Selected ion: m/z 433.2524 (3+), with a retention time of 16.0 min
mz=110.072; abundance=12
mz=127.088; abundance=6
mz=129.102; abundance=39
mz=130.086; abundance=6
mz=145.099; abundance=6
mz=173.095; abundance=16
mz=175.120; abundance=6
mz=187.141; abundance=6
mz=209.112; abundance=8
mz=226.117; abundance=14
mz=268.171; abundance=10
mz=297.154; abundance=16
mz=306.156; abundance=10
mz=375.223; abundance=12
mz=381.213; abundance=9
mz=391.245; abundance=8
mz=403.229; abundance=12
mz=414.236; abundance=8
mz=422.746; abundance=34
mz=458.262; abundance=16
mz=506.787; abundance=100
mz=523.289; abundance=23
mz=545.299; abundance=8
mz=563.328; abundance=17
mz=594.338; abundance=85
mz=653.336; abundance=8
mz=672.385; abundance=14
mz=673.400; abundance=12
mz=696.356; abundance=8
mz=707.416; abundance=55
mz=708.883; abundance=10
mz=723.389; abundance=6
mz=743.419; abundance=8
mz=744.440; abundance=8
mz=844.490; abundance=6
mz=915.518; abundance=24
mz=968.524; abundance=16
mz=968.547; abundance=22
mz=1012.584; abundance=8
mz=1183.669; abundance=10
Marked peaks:
175.120 → y1
523.289 → y4
594.338 → y5
707.416 → y6
844.490 → y7
422.746 → y7^2+
915.518 → y8
458.262 → y8^2+
1012.584 → y9
506.787 → y9^2+
563.328 → y10^2+
173.095 → b2
414.236 → y7-NH3^2+
268.171 → b3-H2O
145.099 → a2
306.156 → internal-PAH
110.072 → imm H
Candidate: ATIPAHLAYGKR
Certainty: secure
Modified residues: none
Precursor error: +3.9 ppm
Matched intensity: 62%
Cleavages seen: 8 of 11
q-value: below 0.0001
Measured neutral mass: 1296.735 Da

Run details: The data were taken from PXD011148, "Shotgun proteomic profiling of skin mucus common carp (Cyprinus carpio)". Sample species: Cyprinus carpio. Conditions of this sample: material: skin mucus; treatment: non-exposed control; group: non-exposed control. Proteins were proteolysed with trypsin. MS used: TripleTOF 5600.